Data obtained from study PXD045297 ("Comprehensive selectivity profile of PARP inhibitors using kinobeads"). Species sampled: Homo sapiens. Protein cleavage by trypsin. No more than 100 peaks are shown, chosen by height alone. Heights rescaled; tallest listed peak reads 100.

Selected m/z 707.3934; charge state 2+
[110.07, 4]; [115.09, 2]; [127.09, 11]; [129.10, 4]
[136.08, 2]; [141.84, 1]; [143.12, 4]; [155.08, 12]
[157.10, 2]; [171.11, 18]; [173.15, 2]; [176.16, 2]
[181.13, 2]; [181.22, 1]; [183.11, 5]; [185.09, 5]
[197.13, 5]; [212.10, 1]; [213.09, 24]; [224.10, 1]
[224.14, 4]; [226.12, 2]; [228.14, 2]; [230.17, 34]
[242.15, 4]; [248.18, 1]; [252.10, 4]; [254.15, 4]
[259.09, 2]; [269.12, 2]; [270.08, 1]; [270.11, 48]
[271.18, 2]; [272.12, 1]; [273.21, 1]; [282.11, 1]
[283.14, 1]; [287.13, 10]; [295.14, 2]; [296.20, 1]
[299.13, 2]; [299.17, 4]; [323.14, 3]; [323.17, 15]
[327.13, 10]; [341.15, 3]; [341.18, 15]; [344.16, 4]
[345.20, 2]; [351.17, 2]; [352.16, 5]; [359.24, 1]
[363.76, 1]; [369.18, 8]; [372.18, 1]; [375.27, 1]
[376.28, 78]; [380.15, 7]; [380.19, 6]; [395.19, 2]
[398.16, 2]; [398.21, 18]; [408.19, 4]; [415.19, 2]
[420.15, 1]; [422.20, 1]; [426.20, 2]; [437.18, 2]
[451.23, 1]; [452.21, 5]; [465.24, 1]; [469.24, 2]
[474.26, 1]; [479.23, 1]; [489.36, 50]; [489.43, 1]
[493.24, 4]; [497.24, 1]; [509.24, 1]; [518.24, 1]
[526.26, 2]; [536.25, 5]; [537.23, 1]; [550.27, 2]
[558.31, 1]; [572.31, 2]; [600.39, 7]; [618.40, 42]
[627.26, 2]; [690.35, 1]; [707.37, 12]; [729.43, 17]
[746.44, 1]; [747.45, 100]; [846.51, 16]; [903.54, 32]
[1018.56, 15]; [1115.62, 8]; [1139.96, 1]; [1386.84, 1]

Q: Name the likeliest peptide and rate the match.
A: LGAGPDGVEEIK[+229.1629], 99%

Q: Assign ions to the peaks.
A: 376.28 -> y1 | 489.36 -> y2 | 618.40 -> y3 | 747.45 -> y4 | 846.51 -> y5 | 903.54 -> y6 | 1018.56 -> y7 | 1115.62 -> y8 | 558.31 -> y8^2+ | 171.11 -> b2 | 242.15 -> b3 | 299.17 -> b4 | 600.39 -> y3-H2O | 729.43 -> y4-H2O | 224.14 -> b3-H2O | 493.24 -> b6-H2O | 550.27 -> b7-H2O | 143.12 -> a2 | 271.18 -> a4 | 127.09 -> int GP-CO | 129.10 -> int GV-CO | 155.08 -> int GP | 157.10 -> int GV | 185.09 -> int PD-CO | 213.09 -> int PD | 226.12 -> int AGP | 259.09 -> int EE | 270.11 -> int GPD | 272.12 -> int DGV | 283.14 -> int GAGP | 327.13 -> int GPDG | 341.15 -> int AGPD | 369.18 -> int PDGV | 372.18 -> int EEI | 627.26 -> int PDGVEE | 230.17 -> intact tag